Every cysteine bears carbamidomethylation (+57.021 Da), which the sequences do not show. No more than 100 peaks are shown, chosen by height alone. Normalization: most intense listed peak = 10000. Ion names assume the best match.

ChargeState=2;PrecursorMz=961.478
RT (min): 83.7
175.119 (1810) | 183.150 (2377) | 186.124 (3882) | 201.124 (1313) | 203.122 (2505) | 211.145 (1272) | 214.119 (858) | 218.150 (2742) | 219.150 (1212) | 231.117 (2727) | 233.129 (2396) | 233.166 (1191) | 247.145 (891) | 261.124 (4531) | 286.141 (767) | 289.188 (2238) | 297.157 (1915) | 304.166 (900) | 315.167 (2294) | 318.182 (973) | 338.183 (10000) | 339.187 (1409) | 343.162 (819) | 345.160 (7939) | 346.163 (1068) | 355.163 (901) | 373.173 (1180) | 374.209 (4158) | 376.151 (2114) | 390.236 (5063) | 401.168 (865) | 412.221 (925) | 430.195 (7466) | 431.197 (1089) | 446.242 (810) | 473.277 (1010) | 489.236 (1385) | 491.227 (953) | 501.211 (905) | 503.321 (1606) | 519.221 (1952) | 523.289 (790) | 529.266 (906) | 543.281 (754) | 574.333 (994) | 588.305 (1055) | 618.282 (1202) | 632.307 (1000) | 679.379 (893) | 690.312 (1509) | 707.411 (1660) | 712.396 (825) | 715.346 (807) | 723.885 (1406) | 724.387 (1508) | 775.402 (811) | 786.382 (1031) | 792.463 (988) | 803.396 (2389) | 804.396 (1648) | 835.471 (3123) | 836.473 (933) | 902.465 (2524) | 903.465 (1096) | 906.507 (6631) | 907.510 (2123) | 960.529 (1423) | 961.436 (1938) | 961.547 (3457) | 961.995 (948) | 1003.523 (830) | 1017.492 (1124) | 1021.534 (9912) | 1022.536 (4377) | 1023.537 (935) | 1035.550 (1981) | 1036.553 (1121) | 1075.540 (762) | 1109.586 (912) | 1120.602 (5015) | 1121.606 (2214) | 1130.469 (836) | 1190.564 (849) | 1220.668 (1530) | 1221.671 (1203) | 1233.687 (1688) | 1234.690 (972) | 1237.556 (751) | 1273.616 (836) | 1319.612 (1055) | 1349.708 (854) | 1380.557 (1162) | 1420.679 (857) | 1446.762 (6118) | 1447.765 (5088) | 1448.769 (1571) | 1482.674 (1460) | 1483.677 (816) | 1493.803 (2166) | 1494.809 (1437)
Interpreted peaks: 175.119 = y1; 203.122 = a2; 231.117 = b2; 297.157 = internal-EGK-H2O; 315.167 = internal-EGK; 338.183 = y2; 339.187 = y2 13C; 345.160 = b3; 346.163 = b3 13C; 412.221 = internal-PEGK; 679.379 = y5; 723.885 = y12^2; 724.387 = y12^2 13C; 792.463 = y6; 1035.550 = y8; 1036.553 = y8 13C; 1220.668 = y10; 1221.671 = y10 13C; 1349.708 = y11; 1446.762 = y12; 1447.765 = y12 13C; 1448.769 = y12 13C2
Hits:
1) MVNMPEGKNEILLDYR, almost certain, 98%
Mods: none | Theoretical neutral mass: 1920.9438 Da | Explained intensity: 29% | Bonds covered: 10 of 15 | Taxon: Fusobacterium nucleatum | Observed mass: 1920.941 Da | Residues whose order the peaks leave open: M1-V2, G7-K8, N9-E10, L12-D14

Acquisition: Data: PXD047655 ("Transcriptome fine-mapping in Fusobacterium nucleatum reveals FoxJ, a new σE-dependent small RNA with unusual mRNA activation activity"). Derived from Fusobacterium nucleatum subsp. nucleatum ATCC 23726. Sample details: strain: ATCC 23726; material: cells; genome: NZ_CP028109.1. Cleaved with trypsin. The peptide ions were fragmented by HCD; the mass spectrometer was Orbitrap Fusion.